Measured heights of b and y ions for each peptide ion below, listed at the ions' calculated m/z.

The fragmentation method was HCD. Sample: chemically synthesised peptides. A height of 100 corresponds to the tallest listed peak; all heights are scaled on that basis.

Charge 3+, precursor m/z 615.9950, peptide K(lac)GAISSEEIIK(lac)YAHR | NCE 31
156.593,1% y2^2
175.119,44% y1
258.145,42% b2
273.643,2% y4^2
312.178,15% y2
329.182,60% b3
373.190,1% b7^2
373.701,8% y5^2
383.215,25% y3
430.243,10% y6^2
442.266,12% b4
486.785,4% y7^2
494.253,3% b9^2
529.298,12% b5
546.278,51% y4
551.306,4% y8^2
615.828,8% y9^2
616.330,100% b6
650.853,2% b11^2
659.344,10% y10^2
702.859,14% y11^2
732.385,3% b12^2
745.373,2% b7
746.394,51% y5
759.402,12% y12^2
794.920,7% y13^2
823.431,16% y14^2
859.478,47% y6
874.415,20% b8
972.562,13% y7
987.499,4% b9
1100.583,2% b10
1101.605,12% y8
1230.648,5% y9
1317.680,3% y10
1404.712,4% y11

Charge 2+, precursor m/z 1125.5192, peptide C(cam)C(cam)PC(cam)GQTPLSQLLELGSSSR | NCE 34
175.119,41% y1
321.069,21% b2
493.237,32% y5
578.152,10% b4
606.321,29% y6
735.363,33% y7
848.447,21% y8
1089.590,12% y10
1176.622,15% y11
1386.759,100% y13
1487.806,31% y14

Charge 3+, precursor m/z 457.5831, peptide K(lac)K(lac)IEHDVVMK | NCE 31
147.113,100% y1
201.123,62% b2^2
278.153,26% y2
322.187,2% b4^2
364.692,13% y6^2
377.222,4% y3
390.716,18% b5^2
448.230,66% b6^2
476.290,14% y4
485.755,15% y8^2
497.764,19% b7^2
514.324,9% b3
585.813,15% y9^2
591.317,14% y5
643.366,5% b4
857.419,7% y7
895.452,3% b6
994.520,14% b7
1093.589,1% b8

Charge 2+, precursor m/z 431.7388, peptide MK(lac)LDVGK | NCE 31
147.113,44% y1
204.134,42% y2
303.203,68% y3
332.164,79% b2
366.219,5% y6^2
418.230,27% y4
445.248,13% b3
531.314,100% y5
560.275,21% b4
716.365,1% b6
731.430,70% y6

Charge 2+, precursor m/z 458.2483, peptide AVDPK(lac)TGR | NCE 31
171.113,48% b2
175.119,10% y1
232.140,9% y2
267.156,2% y4^2
286.140,19% b3
315.682,66% y5^2
333.188,16% y3
383.193,1% b4
533.304,8% y4
583.309,1% b5
630.357,100% y5
745.384,52% y6
844.452,1% y7

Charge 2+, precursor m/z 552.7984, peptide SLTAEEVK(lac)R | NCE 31
175.119,29% y1
201.123,69% b2
302.171,18% b3
302.177,18% y4^2
366.698,2% y5^2
373.208,3% b4
375.235,16% y2
402.217,3% y6^2
452.740,12% y7^2
474.303,17% y3
509.282,1% y8^2
603.346,39% y4
631.293,3% b6
732.389,71% y5
803.426,51% y6
904.473,100% y7

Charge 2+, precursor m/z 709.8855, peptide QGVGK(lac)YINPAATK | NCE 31
147.113,100% y1
186.087,50% b2
248.160,38% y2
285.156,49% b3
319.198,19% y3
342.177,41% b4
353.182,5% b6^2
390.235,4% y4
409.724,2% b7^2
439.243,4% y8^2
466.745,2% b8^2
487.287,70% y5
542.293,10% b5
550.790,1% b10^2
601.330,47% y6
714.414,43% y7
877.478,72% y8
932.484,9% b8
1029.536,1% b9
1077.594,10% y9
1134.615,57% y10
1171.611,4% b11
1233.684,10% y11
1290.705,3% y12

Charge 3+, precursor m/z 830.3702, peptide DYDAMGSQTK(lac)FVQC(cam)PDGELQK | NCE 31
147.113,58% y1
275.171,9% y2
279.098,28% b2
345.177,1% y6^2
388.255,15% y3
393.703,5% y7^2
394.124,49% b3
465.162,37% b4
473.719,9% y8^2
517.298,9% y4
574.320,44% y5
596.202,5% b5
653.224,2% b6
660.816,1% y11^2
689.346,14% y6
708.311,6% b12^2
740.256,8% b7
772.340,5% b13^2
786.399,100% y7
868.314,7% b8
947.454,1% y16^2
958.396,2% b16^2
969.362,10% b9
1012.974,1% y17^2
1169.478,5% b10
1173.557,2% y10
1316.546,6% b11
1415.615,2% b12
1520.741,1% y12

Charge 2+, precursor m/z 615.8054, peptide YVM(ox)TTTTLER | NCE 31
175.119,71% y1
263.139,50% b2
304.162,13% y2
360.698,1% y6^2
410.174,30% b3
417.246,14% y3
484.740,18% y8^2
518.293,21% y4
534.274,7% y9^2
619.341,48% y5
713.317,1% b6
720.389,55% y6
821.436,100% y7
927.449,1% b8
968.472,95% y8
1067.540,6% y9

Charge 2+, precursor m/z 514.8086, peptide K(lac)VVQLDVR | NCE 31
175.119,12% y1
274.187,62% y2
300.192,33% b2
315.682,1% y5^2
365.216,1% y6^2
378.219,1% b6^2
389.214,7% y3
399.260,12% b3
502.298,11% y4
527.319,2% b4
630.357,30% y5
640.403,1% b5
729.425,100% y6
755.430,1% b6
828.494,18% y7
854.498,1% b7

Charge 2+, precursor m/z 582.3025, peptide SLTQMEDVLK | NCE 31
147.113,48% y1
201.123,100% b2
260.197,29% y2
302.171,18% b3
359.265,8% y3
431.721,10% y7^2
474.292,23% y4
603.335,21% y5
734.375,92% y6
862.434,20% y7
963.482,74% y8

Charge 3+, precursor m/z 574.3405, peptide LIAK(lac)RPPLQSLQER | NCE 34
175.119,12% y1
227.175,6% b2
298.213,1% b3
304.162,1% y2
432.220,1% y3
534.296,5% y9^2
545.304,1% y4
612.346,6% y10^2
632.336,4% y5
654.430,1% b5
712.404,11% y11^2
747.923,100% y12^2
760.395,4% y6
804.465,15% y13^2
961.619,1% b8
970.532,1% y8
1067.584,12% y9